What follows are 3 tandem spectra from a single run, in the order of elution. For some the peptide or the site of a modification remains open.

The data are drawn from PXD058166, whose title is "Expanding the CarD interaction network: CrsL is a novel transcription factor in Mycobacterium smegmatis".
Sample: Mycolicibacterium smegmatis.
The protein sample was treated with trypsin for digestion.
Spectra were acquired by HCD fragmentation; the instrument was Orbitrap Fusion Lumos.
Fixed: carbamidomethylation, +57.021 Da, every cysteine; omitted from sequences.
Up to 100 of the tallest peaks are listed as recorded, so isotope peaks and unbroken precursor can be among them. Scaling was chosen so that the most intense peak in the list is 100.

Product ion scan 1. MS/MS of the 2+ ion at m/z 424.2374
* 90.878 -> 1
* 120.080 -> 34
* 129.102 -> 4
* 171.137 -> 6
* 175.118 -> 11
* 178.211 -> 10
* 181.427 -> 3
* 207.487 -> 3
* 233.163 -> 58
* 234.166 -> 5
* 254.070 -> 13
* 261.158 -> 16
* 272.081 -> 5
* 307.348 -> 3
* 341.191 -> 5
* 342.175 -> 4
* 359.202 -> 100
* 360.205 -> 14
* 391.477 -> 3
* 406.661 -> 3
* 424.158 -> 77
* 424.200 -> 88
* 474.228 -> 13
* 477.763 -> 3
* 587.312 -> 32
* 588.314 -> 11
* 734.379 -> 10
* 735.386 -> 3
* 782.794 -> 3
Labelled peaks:
m/z 175.118: y1
m/z 359.202: y3
m/z 474.228: y4
m/z 587.312: y5
m/z 734.379: y6
m/z 261.158: b2
m/z 341.191: y3-H2O
m/z 342.175: y3-NH3
m/z 233.163: a2
m/z 120.080: immonium F
m/z 234.166: a2 iso1
m/z 360.205: y3 iso1
m/z 588.314: y5 iso1
m/z 735.386: y6 iso1
Candidates:
* LFLDPSR, probable
Precursor error: +0.3 ppm
Precursor neutral mass: 846.460 Da

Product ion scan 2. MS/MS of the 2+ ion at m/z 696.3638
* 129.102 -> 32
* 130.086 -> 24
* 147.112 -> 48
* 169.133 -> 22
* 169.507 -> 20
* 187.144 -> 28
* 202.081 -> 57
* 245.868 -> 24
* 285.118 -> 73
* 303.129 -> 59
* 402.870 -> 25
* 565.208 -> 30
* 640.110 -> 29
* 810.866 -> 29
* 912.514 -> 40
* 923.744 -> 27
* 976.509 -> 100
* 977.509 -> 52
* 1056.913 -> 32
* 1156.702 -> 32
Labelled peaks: no ion series assigned
Candidates: no peptide assigned
Precursor neutral mass: 1390.713 Da

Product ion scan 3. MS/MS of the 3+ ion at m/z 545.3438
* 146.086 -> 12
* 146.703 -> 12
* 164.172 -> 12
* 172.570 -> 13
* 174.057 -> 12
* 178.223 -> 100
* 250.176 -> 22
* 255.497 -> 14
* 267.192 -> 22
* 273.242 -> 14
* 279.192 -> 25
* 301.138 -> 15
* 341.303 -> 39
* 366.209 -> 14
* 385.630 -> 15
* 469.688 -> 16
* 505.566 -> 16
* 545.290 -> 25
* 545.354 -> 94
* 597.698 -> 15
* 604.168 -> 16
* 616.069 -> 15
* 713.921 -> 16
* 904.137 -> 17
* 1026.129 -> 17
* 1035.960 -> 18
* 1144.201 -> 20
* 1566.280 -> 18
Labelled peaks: no ion series assigned
Candidates: not identified
Precursor neutral mass: 1633.010 Da